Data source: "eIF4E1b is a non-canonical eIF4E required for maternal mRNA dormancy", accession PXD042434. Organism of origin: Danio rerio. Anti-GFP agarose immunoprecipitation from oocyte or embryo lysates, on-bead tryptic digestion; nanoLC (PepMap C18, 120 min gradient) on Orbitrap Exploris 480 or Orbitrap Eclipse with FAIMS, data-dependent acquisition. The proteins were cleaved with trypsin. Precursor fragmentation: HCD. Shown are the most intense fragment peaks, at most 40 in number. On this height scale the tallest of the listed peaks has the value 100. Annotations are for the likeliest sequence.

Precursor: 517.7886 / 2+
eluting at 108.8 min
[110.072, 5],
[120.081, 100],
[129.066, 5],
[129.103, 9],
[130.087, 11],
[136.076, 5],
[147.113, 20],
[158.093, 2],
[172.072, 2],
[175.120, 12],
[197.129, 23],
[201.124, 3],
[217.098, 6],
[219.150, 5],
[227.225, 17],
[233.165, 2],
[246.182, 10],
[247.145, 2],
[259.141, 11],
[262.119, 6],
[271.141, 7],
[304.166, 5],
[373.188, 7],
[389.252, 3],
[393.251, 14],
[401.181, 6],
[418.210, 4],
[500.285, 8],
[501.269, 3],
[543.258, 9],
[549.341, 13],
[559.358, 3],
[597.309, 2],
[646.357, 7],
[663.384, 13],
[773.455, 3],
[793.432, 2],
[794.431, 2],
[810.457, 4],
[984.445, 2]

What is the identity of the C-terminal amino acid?
Lysine, K.

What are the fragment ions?
147.113 y(1); 246.182 y(2); 393.251 y(3); 549.341 y(5); 663.384 y(6); 810.457 y(7); 543.258 b(5); 129.103 y(1)-H2O; 130.087 y(1)-NH3; 646.357 y(6)-NH3; 793.432 y(7)-NH3; 197.129 a(2); 172.072 int. NG; 219.150 int. VF-CO; 247.145 int. VF; 262.119 int. FN; 271.141 int. NGV; 304.166 int. GVF; 418.210 int. FNGV; 120.081 F immonium

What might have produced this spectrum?
(-17.03)-QIFNGVFVK
Reliability: very high
Competing matches: n/a

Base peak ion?
For m/z 120.081, the assignment is F immonium: the immonium ion of phenylalanine.

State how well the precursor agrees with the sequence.
Computed m/z 517.7871, giving +2.9 ppm error.

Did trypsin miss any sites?
Missed cleavages: none.